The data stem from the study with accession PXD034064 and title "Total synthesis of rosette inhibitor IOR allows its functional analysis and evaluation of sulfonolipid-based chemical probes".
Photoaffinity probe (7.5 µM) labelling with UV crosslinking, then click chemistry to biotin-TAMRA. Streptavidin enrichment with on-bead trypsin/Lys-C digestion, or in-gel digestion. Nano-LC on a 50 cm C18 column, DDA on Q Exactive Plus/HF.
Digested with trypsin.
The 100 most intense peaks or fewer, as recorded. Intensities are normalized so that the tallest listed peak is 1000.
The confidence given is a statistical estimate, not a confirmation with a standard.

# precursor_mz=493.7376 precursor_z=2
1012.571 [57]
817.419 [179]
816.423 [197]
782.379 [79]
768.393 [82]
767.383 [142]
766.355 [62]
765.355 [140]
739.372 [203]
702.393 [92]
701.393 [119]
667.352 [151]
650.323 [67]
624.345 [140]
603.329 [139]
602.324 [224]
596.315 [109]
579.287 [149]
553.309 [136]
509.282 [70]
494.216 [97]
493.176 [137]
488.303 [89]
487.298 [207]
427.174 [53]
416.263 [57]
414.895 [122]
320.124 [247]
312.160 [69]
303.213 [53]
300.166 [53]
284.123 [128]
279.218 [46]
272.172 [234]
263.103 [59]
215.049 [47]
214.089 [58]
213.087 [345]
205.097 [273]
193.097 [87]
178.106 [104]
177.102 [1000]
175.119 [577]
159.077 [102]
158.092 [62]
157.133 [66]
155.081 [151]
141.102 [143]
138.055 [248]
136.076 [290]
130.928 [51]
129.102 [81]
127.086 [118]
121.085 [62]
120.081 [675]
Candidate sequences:
1. GFDASYK(+43.01)R - 45%
Observed mass: 985.461 Da
Fragment ions: 120.081 imm. F; 121.085 imm. F iso1; 136.076 imm. Y; 158.092 y1-17; 159.077 internal AS; 175.119 y1; 177.102 a2; 178.106 a2 iso1; 205.097 b2; 263.103 internal FD; 320.124 b3; 509.282 y3; 579.287 y4-17; 596.315 y4; 650.323 y5-17; 667.352 y5; 765.355 y6-17; 766.355 y6-17 iso1; 782.379 y6